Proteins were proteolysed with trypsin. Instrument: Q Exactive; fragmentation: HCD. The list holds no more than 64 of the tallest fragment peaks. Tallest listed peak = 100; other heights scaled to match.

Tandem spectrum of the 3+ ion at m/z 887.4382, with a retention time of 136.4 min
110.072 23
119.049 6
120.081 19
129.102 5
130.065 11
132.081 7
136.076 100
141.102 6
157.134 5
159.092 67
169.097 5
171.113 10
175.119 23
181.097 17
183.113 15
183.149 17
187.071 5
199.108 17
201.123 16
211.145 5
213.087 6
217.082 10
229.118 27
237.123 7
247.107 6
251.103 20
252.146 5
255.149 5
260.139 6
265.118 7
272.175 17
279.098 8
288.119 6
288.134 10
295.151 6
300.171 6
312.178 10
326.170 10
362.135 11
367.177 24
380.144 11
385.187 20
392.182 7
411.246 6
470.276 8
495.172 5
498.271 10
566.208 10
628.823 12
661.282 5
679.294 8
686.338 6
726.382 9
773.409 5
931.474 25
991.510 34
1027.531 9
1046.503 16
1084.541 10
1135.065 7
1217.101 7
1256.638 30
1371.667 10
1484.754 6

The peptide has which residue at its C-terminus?
Arginine (R)

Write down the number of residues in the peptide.
23 residues.

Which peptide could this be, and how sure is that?
#1 IDYTDAPTWIIDPIDGTTNFVHR (prob. 0.99)

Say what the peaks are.
y1 175.119
y2 312.178
y3 411.246
y6 773.409
y8 931.474
y9 1046.503
y11 1256.638
y11^2+ 628.823
y12 1371.667
y12^2+ 686.338
y13 1484.754
y17^2+ 991.510
y19^2+ 1084.541
y20^2+ 1135.065
b2 229.118
b3 392.182
b6 679.294
y2-NH3 295.151
b6-H2O 661.282
a2 201.123
int AP-CO 141.102
int AP 169.097
int PT-CO 171.113
int PT-H2O 181.097
int PI-CO 183.149
int DA 187.071
int PT 199.108
int PI 211.145
int DP 213.087
int TD 217.082
int YT-CO 237.123
int YT-H2O 247.107
int DY-CO 251.103
int TW-CO 260.139
int YT 265.118
int WI-CO 272.175
int DY 279.098
int TDA 288.119
int TW 288.134
int WI 300.171
int IDP 326.170
int DYT-H2O 362.135
int PTW-H2O 367.177
int DYT 380.144
int PTW 385.187
int DYTD 495.172
int PTWI 498.271
int PTWIID 726.382
imm H 110.072
imm F 120.081
imm Y 136.076
imm W 159.092

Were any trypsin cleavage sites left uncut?
It has none.